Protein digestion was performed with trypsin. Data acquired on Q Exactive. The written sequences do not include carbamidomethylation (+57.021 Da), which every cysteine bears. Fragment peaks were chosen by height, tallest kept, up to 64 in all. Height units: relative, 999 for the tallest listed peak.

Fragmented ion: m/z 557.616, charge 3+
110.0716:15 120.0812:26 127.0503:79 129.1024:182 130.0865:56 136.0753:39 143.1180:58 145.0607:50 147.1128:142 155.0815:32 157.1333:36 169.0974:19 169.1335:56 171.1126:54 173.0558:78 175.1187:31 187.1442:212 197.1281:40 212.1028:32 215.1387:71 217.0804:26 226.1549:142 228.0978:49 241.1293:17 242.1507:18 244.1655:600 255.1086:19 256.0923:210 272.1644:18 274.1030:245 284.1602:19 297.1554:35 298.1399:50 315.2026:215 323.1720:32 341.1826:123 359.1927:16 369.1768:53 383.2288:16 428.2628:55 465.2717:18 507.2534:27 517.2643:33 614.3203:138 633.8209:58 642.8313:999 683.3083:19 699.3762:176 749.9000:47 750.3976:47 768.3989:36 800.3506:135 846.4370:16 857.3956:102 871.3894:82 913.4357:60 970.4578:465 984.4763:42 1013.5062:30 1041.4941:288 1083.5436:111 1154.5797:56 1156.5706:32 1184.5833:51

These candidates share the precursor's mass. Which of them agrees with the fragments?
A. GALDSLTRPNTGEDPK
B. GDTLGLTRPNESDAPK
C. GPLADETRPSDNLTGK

Candidate B.

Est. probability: 99%
Fragment ions:
y_1-H2O 129.1024
y_1-NH3 130.0865
internal LG-CO 143.1180
a_2 145.0607
y_1 147.1128
internal AP 169.0974
internal LG 171.1126
b_2 173.0558
internal TL-CO 187.1442
internal TL-H2O 197.1281
internal PN 212.1028
internal TL 215.1387
internal DT 217.0804
y_2-H2O 226.1549
y_2 244.1655
b_3-H2O 256.0923
b_3 274.1030
y_3 315.2026
b_4-H2O 369.1768
internal GLTR 428.2628
y_9 2+ 507.2534
y_5 517.2643
y_11 2+ 614.3203
y_12-H2O 2+ 633.8209
y_12 2+ 642.8313
y_13 2+ 699.3762
y_14 2+ 749.9000
y_14 2+ isotope 750.3976
y_8 857.3956
y_9 1013.5062
b_11 1154.5797